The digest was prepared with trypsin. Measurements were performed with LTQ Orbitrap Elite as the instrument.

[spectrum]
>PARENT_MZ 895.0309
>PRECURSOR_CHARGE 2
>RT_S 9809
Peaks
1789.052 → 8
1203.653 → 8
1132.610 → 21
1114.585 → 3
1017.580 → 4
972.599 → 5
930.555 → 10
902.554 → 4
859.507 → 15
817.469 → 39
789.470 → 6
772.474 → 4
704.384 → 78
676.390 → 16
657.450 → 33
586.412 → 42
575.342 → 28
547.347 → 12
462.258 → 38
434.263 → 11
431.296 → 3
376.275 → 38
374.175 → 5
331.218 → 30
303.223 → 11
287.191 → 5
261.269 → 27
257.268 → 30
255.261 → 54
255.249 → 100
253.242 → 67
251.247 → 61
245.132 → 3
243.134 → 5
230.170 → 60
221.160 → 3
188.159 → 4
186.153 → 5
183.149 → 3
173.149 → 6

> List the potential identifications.
(+229.16)-TMLELISDAPIK(+229.16)
Match probability: 99%
Lower-ranked matches: none

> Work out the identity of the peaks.
b4 704.384
tag ion 230.170
y3 586.412
b5 817.469
y1 376.275
b2 462.258
y4 657.450
b1 331.218
b3 575.342
b8 1132.610
a4 676.390
y6 859.507
a3 547.347
a2 434.263
a1 303.223
b6 930.555
p 1789.052
b9 1203.653
a5 789.470
y7 972.599
int. LE 243.134
int. MLE 374.175
y5 772.474
a6 902.554
b7 1017.580
int. ML 245.132

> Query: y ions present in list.
y1, y3, y4, y5, y6 and y7.

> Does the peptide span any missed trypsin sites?
No missed cleavages.